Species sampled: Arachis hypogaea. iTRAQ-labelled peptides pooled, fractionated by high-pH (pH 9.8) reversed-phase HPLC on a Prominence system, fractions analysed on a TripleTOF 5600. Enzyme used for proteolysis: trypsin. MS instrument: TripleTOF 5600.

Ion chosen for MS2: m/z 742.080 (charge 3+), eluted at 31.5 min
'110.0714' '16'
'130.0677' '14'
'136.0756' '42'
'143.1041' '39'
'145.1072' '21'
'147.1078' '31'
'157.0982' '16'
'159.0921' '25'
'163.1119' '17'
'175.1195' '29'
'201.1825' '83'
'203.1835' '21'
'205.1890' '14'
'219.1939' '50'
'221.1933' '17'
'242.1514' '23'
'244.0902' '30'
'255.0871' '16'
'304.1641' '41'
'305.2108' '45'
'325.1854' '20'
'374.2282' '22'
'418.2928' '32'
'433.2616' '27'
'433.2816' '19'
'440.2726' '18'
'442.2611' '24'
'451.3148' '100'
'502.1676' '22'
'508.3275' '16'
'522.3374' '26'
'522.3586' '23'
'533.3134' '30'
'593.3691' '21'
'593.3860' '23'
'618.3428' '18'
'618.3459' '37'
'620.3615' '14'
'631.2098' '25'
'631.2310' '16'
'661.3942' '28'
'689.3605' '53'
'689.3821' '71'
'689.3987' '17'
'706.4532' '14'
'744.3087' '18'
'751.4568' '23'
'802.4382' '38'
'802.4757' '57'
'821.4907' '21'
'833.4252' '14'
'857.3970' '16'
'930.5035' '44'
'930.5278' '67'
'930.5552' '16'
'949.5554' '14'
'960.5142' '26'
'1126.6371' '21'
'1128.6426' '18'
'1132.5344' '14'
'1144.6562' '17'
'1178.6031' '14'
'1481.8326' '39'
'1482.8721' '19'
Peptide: [iTRAQ8plex]-QQGAIQITMQDLAAK[iTRAQ8plex]
Posterior probability: 0.99
Formula: C82[13C]14H166N26[15N]2O29S; Theoretical neutral mass: 2223.2507 Da; Bond coverage: 11 of 14; Residues the ladder does not order: Q2-G3, I7-T8, D11-L12
Peak labels: tag ion = 305.2108 | b1 = 433.2616 | y1 = 451.3148 | y2 = 522.3586 | y3 = 593.3860 | b3 = 618.3459 | b4 = 689.3821 | b5 = 802.4757 | y5 = 821.4907 | b6 = 930.5278 | y6 = 949.5554 | b8-H2O = 1126.6371 | b8 = 1144.6562